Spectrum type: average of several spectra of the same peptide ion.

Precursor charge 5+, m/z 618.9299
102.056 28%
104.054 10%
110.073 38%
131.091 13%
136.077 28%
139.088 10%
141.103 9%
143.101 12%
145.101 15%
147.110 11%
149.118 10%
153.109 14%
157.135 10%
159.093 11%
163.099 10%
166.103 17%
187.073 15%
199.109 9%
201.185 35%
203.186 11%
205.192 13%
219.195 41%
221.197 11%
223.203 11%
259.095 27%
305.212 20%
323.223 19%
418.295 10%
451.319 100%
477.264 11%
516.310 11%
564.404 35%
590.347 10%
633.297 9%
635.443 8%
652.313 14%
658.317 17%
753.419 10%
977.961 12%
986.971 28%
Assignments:
451.319 y1
564.404 y2
635.443 y3
477.264 b2
590.347 b3
753.419 b4
986.971 b15++
658.317 b15+++
977.961 b15-H2O++
187.073 int(GE)
102.056 Imm-E
110.073 Imm-H
136.077 Imm-Y
305.212 intact tag
Suggested sequence: (itraq8)-GDLYIDDHHTVEDTGLALGEALK(itraq8)
ID confidence: 0.90
Alternative assignments: none
PTMs: an iTRAQ 8-plex tag on the N-terminus and an iTRAQ 8-plex tag on K23
Monoisotopic mass: 3089.6131 Da
Protein's organism: Escherichia coli
Order not fixed by the main ion series: G1-D2, I5-G15, L16-E20

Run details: Sample organism: Escherichia coli. Spectra were acquired by HCD fragmentation.